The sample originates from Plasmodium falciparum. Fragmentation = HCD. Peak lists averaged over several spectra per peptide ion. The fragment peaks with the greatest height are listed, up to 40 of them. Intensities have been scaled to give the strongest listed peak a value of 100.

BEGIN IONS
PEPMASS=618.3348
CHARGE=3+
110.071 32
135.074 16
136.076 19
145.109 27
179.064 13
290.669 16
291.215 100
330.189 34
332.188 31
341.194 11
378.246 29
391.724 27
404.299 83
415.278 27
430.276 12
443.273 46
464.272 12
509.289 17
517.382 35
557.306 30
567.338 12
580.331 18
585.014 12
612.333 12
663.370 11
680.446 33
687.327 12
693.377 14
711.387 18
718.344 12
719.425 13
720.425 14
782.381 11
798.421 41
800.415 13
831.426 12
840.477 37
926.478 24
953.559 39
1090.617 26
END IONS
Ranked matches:
1. [iTRAQ4plex]-NAIHTFVQSGSHLAAR (99%)
Modifications: an iTRAQ 4-plex tag on the N-terminus
Formula: C78[13C]3H129N26[15N]O23
Explained intensity: 40%
Backbone bonds with an ion: 9 of 15
Order not shown by the fragments: N1-A2, F6-V7, G10-S11, L13-R16
Ions assigned:
  430.276 y4
  567.338 y5
  711.387 y7
  798.421 y8
  926.478 y9
  330.189 b2
  443.273 b3
  580.331 b4
  290.669 b4 2+
  341.194 b5 2+
  693.377 y7-H2O
  663.370 b5-H2O
  332.188 b5-H2O 2+
  831.426 b15-NH3 2+
  415.278 a3
  612.333 p-H2O 3+
  110.071 imm(H)
  145.109 whole tag